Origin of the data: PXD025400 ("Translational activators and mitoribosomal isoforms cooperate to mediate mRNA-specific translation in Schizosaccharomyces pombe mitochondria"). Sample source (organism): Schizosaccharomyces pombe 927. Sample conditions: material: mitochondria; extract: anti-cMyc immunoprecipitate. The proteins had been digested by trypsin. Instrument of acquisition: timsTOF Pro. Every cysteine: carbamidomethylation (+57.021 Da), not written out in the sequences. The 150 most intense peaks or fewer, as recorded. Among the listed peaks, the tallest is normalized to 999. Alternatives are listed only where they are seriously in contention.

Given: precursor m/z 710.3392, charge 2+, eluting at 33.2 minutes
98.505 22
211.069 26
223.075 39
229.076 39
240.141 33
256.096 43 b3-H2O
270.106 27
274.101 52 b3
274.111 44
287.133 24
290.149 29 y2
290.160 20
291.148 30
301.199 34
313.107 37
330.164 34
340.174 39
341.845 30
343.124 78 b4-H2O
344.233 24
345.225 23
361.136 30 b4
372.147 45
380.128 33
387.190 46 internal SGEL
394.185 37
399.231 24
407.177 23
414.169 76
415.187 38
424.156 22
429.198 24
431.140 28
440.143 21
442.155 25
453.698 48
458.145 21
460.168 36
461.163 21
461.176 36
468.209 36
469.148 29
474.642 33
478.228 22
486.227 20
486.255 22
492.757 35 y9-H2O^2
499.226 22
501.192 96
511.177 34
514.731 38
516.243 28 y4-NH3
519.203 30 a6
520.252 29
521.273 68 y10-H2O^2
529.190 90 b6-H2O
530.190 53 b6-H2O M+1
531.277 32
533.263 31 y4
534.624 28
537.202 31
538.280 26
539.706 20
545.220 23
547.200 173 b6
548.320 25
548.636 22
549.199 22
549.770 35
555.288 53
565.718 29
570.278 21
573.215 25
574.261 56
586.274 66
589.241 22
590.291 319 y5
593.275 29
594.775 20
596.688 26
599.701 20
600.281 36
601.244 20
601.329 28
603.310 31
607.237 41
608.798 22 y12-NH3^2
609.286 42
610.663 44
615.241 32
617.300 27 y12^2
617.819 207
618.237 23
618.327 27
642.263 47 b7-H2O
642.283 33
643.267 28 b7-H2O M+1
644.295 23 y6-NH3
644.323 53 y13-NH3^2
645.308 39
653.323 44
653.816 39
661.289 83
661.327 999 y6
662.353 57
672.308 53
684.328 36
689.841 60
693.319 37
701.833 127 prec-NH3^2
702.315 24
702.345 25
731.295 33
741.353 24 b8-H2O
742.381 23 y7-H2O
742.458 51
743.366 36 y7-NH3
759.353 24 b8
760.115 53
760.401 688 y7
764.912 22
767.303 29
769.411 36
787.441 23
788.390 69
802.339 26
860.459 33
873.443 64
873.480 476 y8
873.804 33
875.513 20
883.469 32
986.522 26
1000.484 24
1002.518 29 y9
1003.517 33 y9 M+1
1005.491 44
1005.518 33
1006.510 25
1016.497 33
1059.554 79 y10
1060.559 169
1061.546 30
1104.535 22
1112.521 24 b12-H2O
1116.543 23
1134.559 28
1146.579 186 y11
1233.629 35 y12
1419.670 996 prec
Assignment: DASSGELVAGKDDR
Confidence in the match: confident, 99%
Mods: none | Molecular formula: C56H94N18O25 | Calculated mass: 1418.6638 Da | Mass error: +0.1 ppm | Bonds covered: 10 of 13 | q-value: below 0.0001 | Source protein: Mitochondrial import inner membrane translocase subunit tim44 (tim44, O60084) | Protein positions: 375-388 | Organism: Schizosaccharomyces pombe | Order taken from the database: D1-A2, K11-D12, D13-R14